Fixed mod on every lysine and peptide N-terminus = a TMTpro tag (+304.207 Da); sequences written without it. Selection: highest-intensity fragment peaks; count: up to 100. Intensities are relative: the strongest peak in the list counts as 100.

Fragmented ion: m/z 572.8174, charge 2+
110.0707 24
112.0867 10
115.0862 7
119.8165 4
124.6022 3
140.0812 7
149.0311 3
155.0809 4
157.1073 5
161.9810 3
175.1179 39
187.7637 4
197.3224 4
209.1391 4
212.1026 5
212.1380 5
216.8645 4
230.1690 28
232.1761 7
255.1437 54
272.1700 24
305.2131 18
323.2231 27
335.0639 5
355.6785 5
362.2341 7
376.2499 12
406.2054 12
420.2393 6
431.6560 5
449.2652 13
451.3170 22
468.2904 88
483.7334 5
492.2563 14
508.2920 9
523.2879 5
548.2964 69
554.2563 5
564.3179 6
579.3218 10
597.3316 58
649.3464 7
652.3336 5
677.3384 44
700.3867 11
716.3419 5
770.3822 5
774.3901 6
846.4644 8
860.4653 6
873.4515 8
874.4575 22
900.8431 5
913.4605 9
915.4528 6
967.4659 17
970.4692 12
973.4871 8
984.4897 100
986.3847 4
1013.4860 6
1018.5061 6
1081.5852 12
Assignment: AGDEPVPR - firm
Modifications: only the fixed ones | Molecular formula: C43[13C]7H82N12[15N]2O16 | Theoretical neutral mass: 1143.6209 Da | Precursor error: -0.5 ppm | Backbone bonds with an ion: 6 of 7 | Source protein: Capping protein-inhibiting regulator of actin dynamics (Cracd, Q5PR69) | Residues: 764-771 | Stretches of unproven order: G2-D3
Peak assignments:
112.0867: immonium R-NH3
157.1073: y1-H2O
175.1179: y1
255.1437: y2-NH3
272.1700: y2
305.2131: tag ion
376.2499: b1
468.2904: y4
548.2964: b3
579.3218: y5-H2O
597.3316: y5
649.3464: a4
677.3384: b4
774.3901: b5
873.4515: b6

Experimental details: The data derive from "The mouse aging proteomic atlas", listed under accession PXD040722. Sample: Mus musculus. The sample: strain: C57BL/6J; genotype: wild type; mixed in run: ages 6, 15, 24 and 30 months. enzyme=trypsin. The measurements were made on Orbitrap Fusion Lumos.